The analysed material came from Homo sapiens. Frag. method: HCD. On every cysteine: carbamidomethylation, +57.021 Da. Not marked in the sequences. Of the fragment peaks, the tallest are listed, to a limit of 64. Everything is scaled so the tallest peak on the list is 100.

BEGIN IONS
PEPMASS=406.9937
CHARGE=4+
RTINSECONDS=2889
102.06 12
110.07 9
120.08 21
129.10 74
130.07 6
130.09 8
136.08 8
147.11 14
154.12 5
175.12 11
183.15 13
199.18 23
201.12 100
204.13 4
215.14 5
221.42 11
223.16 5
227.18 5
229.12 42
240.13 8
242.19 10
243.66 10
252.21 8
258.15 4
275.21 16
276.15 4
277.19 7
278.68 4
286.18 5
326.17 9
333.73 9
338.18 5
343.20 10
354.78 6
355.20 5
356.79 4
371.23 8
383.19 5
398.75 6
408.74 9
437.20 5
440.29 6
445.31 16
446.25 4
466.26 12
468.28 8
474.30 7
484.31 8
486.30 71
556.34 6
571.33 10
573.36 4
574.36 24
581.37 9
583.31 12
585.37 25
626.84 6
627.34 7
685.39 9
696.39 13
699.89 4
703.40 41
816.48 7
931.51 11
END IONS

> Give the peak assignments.
102.06 E immonium; 129.10 y1-H2O; 130.09 y1-NH3; 147.11 y1; 199.18 a2; 223.16 y4^2+; 227.18 b2; 275.21 y2; 278.68 y5-H2O^2+; 326.17 int(PID); 343.20 y6-H2O^2+; 355.20 int(KEP); 371.23 int(IKE); 408.74 y7^2+; 445.31 y4; 466.26 y8^2+; 468.28 int(IKEP); 484.31 b4; 556.34 y5-H2O; 571.33 y10^2+; 574.36 y5; 581.37 b5; 626.84 y11-H2O^2+; 627.34 y11-H2O^2+ isotope; 685.39 y6-H2O; 699.89 y12^2+; 703.40 y6; 816.48 y7; 931.51 y8

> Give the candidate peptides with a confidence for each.
IIKEPIDIEEGIKK, probability 99%

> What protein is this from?
Succinate--CoA ligase [ADP-forming] subunit beta, mitochondrial (SUCLA2, Q9P2R7), residues 203 to 216.